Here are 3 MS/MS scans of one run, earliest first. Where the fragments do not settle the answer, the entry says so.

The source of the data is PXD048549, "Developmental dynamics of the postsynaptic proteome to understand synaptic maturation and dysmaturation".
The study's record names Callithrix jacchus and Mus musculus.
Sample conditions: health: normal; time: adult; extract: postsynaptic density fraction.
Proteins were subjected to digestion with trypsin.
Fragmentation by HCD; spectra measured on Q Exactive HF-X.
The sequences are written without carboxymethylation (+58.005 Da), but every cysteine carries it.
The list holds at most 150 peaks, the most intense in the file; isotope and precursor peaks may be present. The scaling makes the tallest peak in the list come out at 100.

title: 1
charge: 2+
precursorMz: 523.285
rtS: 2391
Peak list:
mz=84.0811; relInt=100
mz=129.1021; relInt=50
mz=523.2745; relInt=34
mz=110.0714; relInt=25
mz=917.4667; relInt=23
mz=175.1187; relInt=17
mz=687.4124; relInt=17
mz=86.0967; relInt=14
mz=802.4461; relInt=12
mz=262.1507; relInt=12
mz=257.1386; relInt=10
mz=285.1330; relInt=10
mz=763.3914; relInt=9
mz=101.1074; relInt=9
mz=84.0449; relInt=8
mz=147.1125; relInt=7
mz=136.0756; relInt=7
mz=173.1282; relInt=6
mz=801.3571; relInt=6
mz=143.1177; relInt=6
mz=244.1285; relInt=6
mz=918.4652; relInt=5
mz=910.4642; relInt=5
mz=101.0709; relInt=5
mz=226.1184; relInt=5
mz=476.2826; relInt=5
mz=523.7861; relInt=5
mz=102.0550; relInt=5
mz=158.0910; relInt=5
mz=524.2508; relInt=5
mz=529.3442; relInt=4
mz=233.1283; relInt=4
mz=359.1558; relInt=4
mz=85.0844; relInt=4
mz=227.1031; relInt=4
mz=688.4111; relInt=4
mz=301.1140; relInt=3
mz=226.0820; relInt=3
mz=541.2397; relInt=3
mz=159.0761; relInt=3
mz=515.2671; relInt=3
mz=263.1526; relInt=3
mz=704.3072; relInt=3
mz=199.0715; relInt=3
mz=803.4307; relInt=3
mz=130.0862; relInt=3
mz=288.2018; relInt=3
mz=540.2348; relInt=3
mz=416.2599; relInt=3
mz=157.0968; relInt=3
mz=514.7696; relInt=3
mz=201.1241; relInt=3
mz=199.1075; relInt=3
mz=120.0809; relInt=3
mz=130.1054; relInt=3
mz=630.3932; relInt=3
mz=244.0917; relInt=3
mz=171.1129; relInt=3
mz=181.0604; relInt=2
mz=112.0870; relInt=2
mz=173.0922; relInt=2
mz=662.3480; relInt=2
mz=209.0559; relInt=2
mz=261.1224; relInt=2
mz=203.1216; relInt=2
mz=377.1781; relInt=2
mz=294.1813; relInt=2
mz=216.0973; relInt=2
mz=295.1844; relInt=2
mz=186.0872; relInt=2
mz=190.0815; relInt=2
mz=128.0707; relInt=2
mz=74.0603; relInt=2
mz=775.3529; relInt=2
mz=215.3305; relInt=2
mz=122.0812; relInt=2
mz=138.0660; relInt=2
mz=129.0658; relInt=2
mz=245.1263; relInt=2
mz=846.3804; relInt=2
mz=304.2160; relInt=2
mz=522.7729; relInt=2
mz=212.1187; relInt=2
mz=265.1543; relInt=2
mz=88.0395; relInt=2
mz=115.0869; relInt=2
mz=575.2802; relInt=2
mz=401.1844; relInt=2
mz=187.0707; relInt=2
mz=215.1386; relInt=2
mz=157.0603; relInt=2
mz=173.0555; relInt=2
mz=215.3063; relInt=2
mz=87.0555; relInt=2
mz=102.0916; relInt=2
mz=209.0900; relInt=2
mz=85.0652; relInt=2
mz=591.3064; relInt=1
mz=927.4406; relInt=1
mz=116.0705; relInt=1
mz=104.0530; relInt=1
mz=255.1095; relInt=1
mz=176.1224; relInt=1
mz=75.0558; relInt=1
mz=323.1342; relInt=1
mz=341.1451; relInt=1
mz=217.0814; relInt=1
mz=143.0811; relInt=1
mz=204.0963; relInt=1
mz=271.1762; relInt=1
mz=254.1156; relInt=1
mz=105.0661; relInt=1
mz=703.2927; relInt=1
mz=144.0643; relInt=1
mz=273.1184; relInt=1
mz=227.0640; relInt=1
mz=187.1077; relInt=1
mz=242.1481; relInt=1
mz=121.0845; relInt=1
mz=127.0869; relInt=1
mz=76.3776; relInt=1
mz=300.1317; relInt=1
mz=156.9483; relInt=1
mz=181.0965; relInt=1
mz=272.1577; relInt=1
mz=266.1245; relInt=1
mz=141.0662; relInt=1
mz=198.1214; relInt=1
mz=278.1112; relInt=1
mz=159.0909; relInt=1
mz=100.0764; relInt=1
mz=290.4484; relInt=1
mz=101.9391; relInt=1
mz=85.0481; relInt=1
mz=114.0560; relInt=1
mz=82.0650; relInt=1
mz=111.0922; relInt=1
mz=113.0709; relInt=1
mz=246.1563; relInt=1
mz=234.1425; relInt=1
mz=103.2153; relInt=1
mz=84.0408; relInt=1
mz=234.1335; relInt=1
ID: KDDGTLQLR [0.99]
Share of listed intensity explained: 42%
Peaks accounted for: 175.1187 y(1) +R, 288.2018 y(2) +L, 416.2599 y(3) +Q, 529.3442 y(4) +L, 630.3932 y(5) +T, 687.4124 y(6) +G, 802.4461 y(7) +D, 917.4667 y(8) +D, 244.1285 b(2) +KD, 359.1558 b(3) +D, 158.0910 y(1)-NH3, 271.1762 y(2)-NH3, 226.1184 b(2)-H2O, 227.1031 b(2)-NH3, 341.1451 b(3)-H2O, 101.1074 a(1), 514.7696 parent-NH3++, 272.1577 internal GTL, 74.0603 imm. T, 84.0449 imm. Q-NH3, 84.0811 imm. K-NH3, 86.0967 imm. L/I, 88.0395 imm. D, 101.0709 imm. Q, 112.0870 imm. R-NH3, 85.0481 imm. Q-NH3 iso1, 85.0844 imm. K-NH3 iso1, 176.1224 y(1) iso1, 515.2671 parent-NH3++ iso1, 688.4111 y(6) iso1, 918.4652 y(8) iso1

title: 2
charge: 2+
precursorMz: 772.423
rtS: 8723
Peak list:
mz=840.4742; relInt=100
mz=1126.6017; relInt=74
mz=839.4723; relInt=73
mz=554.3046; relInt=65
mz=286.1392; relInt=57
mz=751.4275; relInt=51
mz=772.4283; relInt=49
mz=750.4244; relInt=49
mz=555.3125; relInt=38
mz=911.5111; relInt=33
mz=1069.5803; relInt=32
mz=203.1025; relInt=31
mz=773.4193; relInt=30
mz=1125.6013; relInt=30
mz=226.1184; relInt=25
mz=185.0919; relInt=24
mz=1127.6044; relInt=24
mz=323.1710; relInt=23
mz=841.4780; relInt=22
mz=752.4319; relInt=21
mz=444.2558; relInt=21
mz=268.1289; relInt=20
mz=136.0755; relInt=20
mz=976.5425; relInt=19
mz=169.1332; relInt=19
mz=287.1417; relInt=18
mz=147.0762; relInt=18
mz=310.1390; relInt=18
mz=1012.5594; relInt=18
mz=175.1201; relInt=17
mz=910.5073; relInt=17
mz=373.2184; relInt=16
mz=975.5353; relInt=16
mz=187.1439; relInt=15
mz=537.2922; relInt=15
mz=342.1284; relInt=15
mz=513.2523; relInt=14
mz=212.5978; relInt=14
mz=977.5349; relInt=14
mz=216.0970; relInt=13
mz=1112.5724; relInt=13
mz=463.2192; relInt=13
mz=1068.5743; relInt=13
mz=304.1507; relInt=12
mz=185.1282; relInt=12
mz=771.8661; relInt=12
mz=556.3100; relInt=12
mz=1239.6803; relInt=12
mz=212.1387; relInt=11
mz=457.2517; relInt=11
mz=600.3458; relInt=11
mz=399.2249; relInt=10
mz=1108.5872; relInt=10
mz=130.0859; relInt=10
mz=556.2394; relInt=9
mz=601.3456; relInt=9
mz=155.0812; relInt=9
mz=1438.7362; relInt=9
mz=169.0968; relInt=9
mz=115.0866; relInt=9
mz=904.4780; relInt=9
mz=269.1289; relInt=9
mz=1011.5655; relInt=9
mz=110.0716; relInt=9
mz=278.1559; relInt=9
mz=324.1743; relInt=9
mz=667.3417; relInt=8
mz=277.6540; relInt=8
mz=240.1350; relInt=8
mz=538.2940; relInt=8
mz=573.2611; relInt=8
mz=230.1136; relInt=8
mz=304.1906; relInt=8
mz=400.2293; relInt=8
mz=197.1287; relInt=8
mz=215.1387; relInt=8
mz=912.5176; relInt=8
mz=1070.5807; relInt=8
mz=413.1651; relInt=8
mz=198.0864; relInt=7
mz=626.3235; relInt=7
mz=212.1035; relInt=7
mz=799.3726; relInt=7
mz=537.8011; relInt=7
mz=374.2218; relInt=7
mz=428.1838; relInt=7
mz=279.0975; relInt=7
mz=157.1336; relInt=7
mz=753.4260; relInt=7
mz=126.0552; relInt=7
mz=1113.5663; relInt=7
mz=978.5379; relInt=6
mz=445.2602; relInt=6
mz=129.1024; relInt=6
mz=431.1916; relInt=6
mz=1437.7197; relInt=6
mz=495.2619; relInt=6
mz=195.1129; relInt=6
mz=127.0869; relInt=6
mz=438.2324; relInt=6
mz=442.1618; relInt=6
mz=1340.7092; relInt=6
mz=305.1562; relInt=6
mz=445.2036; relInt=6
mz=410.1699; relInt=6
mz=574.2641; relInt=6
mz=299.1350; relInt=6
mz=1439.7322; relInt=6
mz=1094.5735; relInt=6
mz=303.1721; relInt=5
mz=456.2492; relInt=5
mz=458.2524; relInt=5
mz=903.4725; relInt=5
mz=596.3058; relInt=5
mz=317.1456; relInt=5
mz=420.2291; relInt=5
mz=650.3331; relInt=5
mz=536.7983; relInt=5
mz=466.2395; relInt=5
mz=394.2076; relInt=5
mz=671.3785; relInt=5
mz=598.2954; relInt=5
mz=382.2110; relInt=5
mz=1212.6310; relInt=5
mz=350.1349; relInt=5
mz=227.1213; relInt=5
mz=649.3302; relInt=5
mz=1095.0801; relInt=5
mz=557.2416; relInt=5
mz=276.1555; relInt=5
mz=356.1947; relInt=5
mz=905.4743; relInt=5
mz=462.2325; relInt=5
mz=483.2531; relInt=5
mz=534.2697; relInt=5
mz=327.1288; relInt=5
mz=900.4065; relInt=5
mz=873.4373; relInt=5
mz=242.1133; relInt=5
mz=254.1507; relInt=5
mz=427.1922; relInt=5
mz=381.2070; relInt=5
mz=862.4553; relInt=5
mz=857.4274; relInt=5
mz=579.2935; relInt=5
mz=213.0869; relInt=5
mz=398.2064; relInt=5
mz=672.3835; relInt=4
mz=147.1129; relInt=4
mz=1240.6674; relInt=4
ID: TTTLGGTAPAAGVAPTR via the M+2 peak [0.99]
Share of listed intensity explained: 43%
Peaks accounted for: 175.1201 y(1) +R, 373.2184 y(3) +PT, 444.2558 y(4) +A, 600.3458 y(6) +GV, 671.3785 y(7) +A, 839.4723 y(9) +PA, 910.5073 y(10) +A, 1011.5655 y(11) +T, 1068.5743 y(12) +G, 1125.6013 y(13) +G, 203.1025 b(2) +TT, 304.1507 b(3) +T, 356.1947 y(3)-NH3, 1108.5872 y(13)-NH3, 554.3046 y(13)-H2O++, 185.0919 b(2)-H2O, 286.1392 b(3)-H2O, 399.2249 b(4)-H2O, 456.2492 b(5)-H2O, 276.1555 a(3), 198.0864 internal GGT-H2O, 212.1035 internal GTA-H2O, 216.0970 internal GGT, 230.1136 internal GTA, 240.1350 internal APA, 287.1417 b(3)-H2O iso1, 305.1562 b(3) iso1, 374.2218 y(3) iso1, 445.2602 y(4) iso1, 601.3456 y(6) iso1, 672.3835 y(7) iso1, 840.4742 y(9) iso1, 841.4780 y(9) iso2, 911.5111 y(10) iso1, 912.5176 y(10) iso2, 1069.5803 y(12) iso1, 1070.5807 y(12) iso2, 1126.6017 y(13) iso1, 1127.6044 y(13) iso2

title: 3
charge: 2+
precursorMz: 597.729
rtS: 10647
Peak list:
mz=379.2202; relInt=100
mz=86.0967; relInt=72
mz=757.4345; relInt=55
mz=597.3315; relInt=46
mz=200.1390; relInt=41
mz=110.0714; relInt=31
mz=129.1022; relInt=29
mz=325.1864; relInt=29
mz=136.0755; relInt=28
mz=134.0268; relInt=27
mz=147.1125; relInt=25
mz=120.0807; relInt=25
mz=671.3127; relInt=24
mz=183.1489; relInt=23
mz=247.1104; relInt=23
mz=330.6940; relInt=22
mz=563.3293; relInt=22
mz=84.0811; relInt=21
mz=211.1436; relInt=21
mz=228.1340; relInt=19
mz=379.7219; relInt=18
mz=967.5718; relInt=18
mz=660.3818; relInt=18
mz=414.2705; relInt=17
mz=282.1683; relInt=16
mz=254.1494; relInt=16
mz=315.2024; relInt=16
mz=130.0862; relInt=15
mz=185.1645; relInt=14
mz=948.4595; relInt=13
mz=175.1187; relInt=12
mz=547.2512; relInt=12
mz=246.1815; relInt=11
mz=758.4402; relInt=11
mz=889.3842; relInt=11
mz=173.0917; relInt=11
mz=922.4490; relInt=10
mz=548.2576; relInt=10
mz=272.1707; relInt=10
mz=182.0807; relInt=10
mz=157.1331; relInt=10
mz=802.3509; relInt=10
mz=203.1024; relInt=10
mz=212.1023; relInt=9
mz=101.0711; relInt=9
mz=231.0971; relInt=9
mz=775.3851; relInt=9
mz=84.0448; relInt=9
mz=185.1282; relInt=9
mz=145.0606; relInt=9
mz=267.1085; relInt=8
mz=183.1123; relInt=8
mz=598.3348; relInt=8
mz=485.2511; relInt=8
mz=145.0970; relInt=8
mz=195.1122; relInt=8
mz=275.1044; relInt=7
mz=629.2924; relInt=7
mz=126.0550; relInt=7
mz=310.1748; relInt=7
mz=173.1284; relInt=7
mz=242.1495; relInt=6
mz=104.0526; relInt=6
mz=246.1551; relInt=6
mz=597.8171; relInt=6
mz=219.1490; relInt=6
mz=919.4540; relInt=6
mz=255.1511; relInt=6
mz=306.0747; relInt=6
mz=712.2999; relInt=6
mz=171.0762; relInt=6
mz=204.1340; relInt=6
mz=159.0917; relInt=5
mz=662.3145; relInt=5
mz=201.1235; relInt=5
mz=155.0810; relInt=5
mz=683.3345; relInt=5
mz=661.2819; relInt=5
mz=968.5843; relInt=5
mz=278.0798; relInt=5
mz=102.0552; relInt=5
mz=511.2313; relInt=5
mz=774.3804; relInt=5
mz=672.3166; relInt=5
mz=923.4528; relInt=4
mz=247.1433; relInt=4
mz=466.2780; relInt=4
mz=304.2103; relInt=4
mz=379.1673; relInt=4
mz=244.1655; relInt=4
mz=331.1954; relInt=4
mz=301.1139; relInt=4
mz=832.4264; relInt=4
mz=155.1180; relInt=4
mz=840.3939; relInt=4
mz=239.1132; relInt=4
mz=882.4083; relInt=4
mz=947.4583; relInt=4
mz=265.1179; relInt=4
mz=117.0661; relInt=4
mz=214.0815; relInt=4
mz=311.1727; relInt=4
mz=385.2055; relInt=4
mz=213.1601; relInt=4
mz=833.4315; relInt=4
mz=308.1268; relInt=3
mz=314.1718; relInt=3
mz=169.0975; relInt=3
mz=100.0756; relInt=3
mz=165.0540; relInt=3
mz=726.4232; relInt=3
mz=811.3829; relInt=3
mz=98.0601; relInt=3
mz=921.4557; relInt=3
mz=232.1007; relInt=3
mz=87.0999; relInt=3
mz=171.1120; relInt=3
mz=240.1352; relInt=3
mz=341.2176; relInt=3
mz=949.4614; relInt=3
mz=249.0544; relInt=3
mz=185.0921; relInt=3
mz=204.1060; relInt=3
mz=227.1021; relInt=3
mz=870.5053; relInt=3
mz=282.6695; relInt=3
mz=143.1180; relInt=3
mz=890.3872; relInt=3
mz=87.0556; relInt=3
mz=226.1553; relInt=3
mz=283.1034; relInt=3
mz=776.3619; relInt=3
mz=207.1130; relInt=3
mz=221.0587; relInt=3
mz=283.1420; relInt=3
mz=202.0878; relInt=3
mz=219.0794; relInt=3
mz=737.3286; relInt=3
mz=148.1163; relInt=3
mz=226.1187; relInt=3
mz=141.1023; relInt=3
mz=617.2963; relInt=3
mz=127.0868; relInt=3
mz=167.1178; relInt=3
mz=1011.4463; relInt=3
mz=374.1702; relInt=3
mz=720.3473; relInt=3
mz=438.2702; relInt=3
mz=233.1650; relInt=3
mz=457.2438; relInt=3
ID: SGCSMGEYFR [0.75]; else something else [0.25]
Peaks accounted for: 175.1187 y(1) +R, 485.2511 y(3) +YF, 671.3127 y(5) +GE, 802.3509 y(6) +M, 889.3842 y(7) +S, 145.0606 b(2) +SG, 306.0747 b(3) +C, 117.0661 a(2), 278.0798 a(3), 84.0448 imm. E-H2O, 102.0552 imm. E, 104.0526 imm. M, 120.0807 imm. F, 136.0755 imm. Y, 672.3166 y(5) iso1, 890.3872 y(7) iso1